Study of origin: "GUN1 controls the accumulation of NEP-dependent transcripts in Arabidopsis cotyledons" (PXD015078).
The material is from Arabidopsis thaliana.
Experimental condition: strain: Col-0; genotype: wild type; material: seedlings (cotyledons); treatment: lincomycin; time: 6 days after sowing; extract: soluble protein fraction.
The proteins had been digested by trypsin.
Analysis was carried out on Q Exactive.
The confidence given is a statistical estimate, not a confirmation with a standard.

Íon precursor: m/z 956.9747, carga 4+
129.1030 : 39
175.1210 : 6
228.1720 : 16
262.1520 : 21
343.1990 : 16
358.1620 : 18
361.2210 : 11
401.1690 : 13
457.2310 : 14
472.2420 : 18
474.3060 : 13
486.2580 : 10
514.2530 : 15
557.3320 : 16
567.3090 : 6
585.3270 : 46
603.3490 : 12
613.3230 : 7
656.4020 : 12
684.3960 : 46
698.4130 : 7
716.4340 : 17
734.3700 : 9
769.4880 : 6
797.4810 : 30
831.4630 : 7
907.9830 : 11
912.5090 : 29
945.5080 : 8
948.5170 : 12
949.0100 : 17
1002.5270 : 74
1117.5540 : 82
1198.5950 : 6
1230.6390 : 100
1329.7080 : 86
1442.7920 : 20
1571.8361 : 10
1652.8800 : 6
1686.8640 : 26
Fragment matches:
y13++	734.3700
y1-H2O+	129.1030
y2-H2O+	228.1720
Candidate peptides:
- GAANFTSQVIIM[Oxidation]NHPGQIGNGYAPVLDC[Trioxidation]HTSHIAVK, very low
Measured neutral mass: 3823.870 Da